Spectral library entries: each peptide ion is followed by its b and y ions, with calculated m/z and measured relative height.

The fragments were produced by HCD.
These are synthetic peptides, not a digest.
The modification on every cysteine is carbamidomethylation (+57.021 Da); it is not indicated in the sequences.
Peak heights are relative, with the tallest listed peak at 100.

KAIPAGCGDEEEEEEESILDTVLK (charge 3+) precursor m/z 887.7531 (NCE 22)
147.113 19 y1
200.139 5 b2
260.197 23 y2
313.223 93 b3
359.265 12 y3
444.774 2 y8²⁺
460.313 22 y4
481.313 9 b5
500.232 3 b10²⁺
538.335 2 b6
573.816 4 y10²⁺
575.340 60 y5
629.274 14 b12²⁺
638.338 6 y11²⁺
688.424 100 y6
693.796 34 b13²⁺
698.365 7 b7
702.859 2 y12²⁺
755.387 2 b8
758.317 48 b14²⁺
767.380 4 y13²⁺
801.508 37 y7
822.838 57 b15²⁺
870.414 5 b9
887.360 24 b16²⁺
930.876 35 b17²⁺
987.418 19 b18²⁺
999.456 7 b10
1017.583 56 y9
1043.960 14 b19²⁺
1101.473 4 b20²⁺
1128.499 13 b11
1146.625 35 y10
1151.997 6 b21²⁺
1175.018 28 y21²⁺
1201.531 3 b22²⁺
1257.542 15 b12
1258.073 3 b23²⁺
1275.668 20 y11
1386.584 15 b13
1404.710 8 y12
1515.627 8 b14

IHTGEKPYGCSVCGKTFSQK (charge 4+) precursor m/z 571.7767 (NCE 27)
147.113 5 y1
251.150 42 b2
255.141 1 b7³⁺
352.198 6 b3
362.203 1 y3
382.208 1 b7²⁺
463.740 1 b8²⁺
478.237 2 y8²⁺
509.272 2 y4
538.262 3 b5
540.250 15 y14³⁺
582.948 2 y15³⁺
610.320 5 y5
615.782 3 b11²⁺
644.970 11 y17³⁺
651.302 1 y11²⁺
665.316 3 b12²⁺
666.357 4 b6
670.645 1 b18³⁺
678.652 100 y18³⁺
679.813 7 y12²⁺
713.331 4 b19³⁺
724.338 6 y19³⁺
745.332 1 b13²⁺
761.345 4 y13²⁺
795.436 4 y7
809.871 10 y14²⁺
955.467 4 y8

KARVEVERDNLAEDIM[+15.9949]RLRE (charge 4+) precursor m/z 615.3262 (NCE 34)
148.060 3 y1
200.139 1 b2
287.177 1 y4²⁺
304.162 1 y2
356.240 1 b3
417.237 8 y6²⁺
437.577 1 b11³⁺
474.750 1 y7²⁺
484.785 1 b8²⁺
542.299 2 b9²⁺
542.613 1 b14³⁺
549.614 1 y13³⁺
574.790 1 y9²⁺
584.352 2 b5
599.320 100 b10²⁺
625.651 1 y15³⁺
655.862 1 b11²⁺
681.353 1 b17³⁺
691.381 2 b12²⁺
701.688 1 y17³⁺
755.902 4 b13²⁺
777.401 2 y19³⁺
812.462 1 b7
813.416 21 b14²⁺

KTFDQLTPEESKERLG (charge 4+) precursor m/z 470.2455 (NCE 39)
189.123 6 y2
230.150 6 b2
345.224 16 y3
348.849 11 y9³⁺
377.218 15 b3
409.722 3 y7²⁺
466.248 5 b8²⁺
474.267 42 y4
492.245 28 b4
522.770 100 y9²⁺
573.293 12 y10²⁺
620.304 22 b5
689.394 58 y6
733.388 10 b6
818.437 73 y7
947.479 57 y8
1044.532 11 y9

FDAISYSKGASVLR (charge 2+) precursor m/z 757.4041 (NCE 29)
175.119 15 y1
263.103 38 b2
288.203 4 y2
334.140 100 b3
365.732 1 y7²⁺
387.271 2 y3
409.248 3 y8²⁺
447.224 12 b4
474.303 7 y4
490.780 7 y9²⁺
534.296 40 y10²⁺
545.341 6 y5
590.838 29 y11²⁺
602.362 47 y6
626.356 67 y12²⁺
683.870 21 y13²⁺
697.319 2 b6
730.457 24 y7
784.351 2 b7
817.489 53 y8
912.446 2 b8
969.468 2 b9
980.552 38 y9
1040.505 2 b10
1067.584 96 y10
1180.668 10 y11
1251.706 4 y12
1339.689 2 b13
1366.733 1 y13

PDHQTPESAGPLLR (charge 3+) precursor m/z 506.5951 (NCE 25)
175.119 5 y1
213.087 1 b2
239.606 2 b4²⁺
249.674 33 y4²⁺
278.184 23 y5²⁺
288.203 4 y2
290.130 10 b5²⁺
313.703 7 y6²⁺
338.656 10 b6²⁺
350.146 6 b3
357.219 7 y7²⁺
401.287 8 y3
403.177 44 b7²⁺
446.693 39 b8²⁺
470.267 54 y9²⁺
478.204 9 b4
482.212 16 b9²⁺
498.340 64 y4
510.723 19 b10²⁺
555.361 100 y5
559.249 1 b11²⁺
579.252 37 b5
615.791 1 b12²⁺
626.398 32 y6
676.305 1 b6
710.863 2 y13²⁺
713.430 51 y7
805.348 13 b7
842.473 10 y8
892.380 5 b8
939.526 7 y9
963.417 5 b9
1020.438 5 b10

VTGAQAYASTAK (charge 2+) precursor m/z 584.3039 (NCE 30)
147.113 10 y1
201.123 55 b2
218.150 7 y2
258.145 11 b3
319.198 10 y3
320.669 1 y6²⁺
329.182 14 b4
356.187 1 y7²⁺
406.230 22 y4
420.217 9 y8²⁺
455.735 4 y9²⁺
457.241 5 b5
477.267 29 y5
484.246 2 y10²⁺
528.278 4 b6
534.770 30 y11²⁺
640.330 51 y6
691.341 1 b7
711.367 73 y7
839.426 48 y8
910.463 15 y9
950.458 6 b10
967.484 100 y10
1068.532 21 y11